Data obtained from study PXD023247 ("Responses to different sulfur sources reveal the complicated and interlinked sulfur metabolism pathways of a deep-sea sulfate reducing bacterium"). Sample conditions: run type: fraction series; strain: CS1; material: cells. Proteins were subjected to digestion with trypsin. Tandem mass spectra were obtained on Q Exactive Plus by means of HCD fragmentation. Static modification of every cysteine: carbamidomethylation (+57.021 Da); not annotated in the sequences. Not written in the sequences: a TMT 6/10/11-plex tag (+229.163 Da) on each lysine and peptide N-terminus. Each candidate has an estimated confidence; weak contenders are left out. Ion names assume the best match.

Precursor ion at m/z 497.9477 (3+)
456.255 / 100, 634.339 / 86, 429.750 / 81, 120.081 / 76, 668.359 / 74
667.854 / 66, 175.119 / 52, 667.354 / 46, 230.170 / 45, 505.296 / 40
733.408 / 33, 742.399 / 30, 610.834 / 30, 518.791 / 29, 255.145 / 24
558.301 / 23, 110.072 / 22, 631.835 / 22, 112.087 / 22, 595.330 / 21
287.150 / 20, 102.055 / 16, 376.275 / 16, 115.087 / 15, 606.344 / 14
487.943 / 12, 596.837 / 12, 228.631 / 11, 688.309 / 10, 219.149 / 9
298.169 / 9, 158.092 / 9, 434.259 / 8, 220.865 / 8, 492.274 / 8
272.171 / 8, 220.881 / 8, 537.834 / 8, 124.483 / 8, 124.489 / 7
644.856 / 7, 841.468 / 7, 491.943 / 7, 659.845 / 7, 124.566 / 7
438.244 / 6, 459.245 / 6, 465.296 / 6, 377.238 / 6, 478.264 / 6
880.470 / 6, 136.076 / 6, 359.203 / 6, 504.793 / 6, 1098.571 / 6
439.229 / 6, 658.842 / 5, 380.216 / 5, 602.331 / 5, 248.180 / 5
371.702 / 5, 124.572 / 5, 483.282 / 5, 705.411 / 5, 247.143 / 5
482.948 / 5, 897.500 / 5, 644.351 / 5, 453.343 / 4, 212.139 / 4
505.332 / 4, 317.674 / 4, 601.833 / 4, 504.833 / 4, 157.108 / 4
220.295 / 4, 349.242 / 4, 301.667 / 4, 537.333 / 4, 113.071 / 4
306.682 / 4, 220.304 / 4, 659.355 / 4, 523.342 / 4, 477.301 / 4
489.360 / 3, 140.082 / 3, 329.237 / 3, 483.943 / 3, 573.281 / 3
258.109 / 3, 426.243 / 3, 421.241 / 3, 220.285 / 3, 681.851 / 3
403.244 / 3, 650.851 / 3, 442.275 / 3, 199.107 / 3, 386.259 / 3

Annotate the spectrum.
102.055 = imm(E) | 112.087 = imm(R-17) | 120.081 = imm(F) | 157.108 = y1-18 | 158.092 = y1-17 | 175.119 = y1 | 219.149 = VF-28 internal | 228.631 = y4(2+) | 230.170 = intact tag | 247.143 = VF internal | 255.145 = y2-17 | 258.109 = GAE internal | 272.171 = y2 | 298.169 = y5-17(2+) | 306.682 = y5(2+) | 349.242 = a1 | 359.203 = y3 | 371.702 = y6-17(2+) | 377.238 = b1 | 380.216 = y6(2+) | 403.244 = VFR internal | 421.241 = y7-17(2+) | 429.750 = y7(2+) | 434.259 = b2 | 438.244 = y4-18 | 439.229 = y4-17 | 456.255 = y4 | 477.301 = a3 | 491.943 = precursor-18(3+) | 492.274 = precursor-17(3+) | 505.296 = b3 | 518.791 = b7(2+) | 558.301 = y10(2+) | 595.330 = y5-17 | 601.833 = b9-18(2+) | 602.331 = b9-18(2+) M+1 | 606.344 = a4 | 610.834 = b9(2+) | 634.339 = b4 | 650.851 = b10-17(2+) | 659.355 = b10(2+) | 705.411 = a5 | 733.408 = b5 | 742.399 = y6-17 | 841.468 = y7-17 | 880.470 = b6 | 1098.571 = y10-17

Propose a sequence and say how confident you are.
- FGAEVFRPSPR 0.99

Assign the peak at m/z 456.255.
Assignment for m/z 456.255: y4, i.e. the last 4 residues (PSPR), charge 1+.